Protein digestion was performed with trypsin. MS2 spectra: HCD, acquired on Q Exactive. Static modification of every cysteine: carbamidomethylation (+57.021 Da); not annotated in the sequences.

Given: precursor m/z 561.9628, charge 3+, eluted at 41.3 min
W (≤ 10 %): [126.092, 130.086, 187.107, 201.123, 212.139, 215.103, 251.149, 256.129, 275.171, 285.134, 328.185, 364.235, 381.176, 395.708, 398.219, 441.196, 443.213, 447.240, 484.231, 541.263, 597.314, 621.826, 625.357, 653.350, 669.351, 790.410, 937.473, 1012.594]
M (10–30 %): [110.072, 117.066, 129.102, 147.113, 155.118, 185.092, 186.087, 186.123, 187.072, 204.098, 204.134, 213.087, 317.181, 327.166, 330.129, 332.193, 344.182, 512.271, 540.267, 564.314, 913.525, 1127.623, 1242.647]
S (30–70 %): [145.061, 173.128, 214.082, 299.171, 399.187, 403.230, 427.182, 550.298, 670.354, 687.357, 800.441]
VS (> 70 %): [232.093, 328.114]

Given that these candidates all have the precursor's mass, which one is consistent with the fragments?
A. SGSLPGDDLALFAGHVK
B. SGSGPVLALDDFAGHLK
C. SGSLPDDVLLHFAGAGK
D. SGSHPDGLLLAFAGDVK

The answer is C, SGSLPDDVLLHFAGAGK.

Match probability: 99%
Assignments:
147.11 y1
204.13 y2
275.17 y3
332.19 y4
403.23 y5
550.30 y6
687.36 y7
344.18 y7(2+)
800.44 y8
913.53 y9
1012.59 y10
1127.62 y11
564.31 y11(2+)
1242.65 y12
621.83 y12(2+)
670.35 y13(2+)
145.06 b2
232.09 b3
129.10 y1-18
130.09 y1-17
186.12 y2-18
187.11 y2-17
790.41 y16-17(2+)
214.08 b3-18
327.17 b4-18
117.07 a2
204.10 a3
173.13 SL-28 internal
185.09 PD-28 internal
186.09 GAG internal
201.12 SL internal
213.09 PD internal
215.10 DV internal
251.15 LH internal
285.13 HF internal
328.11 PDD internal
328.19 DVL internal
330.13 DDV internal
364.24 LLH internal
398.22 LHF internal
427.18 PDDV internal
441.20 LPDD internal
443.21 DDVL internal
540.27 PDDVL internal
653.35 PDDVLL internal
110.07 Imm-H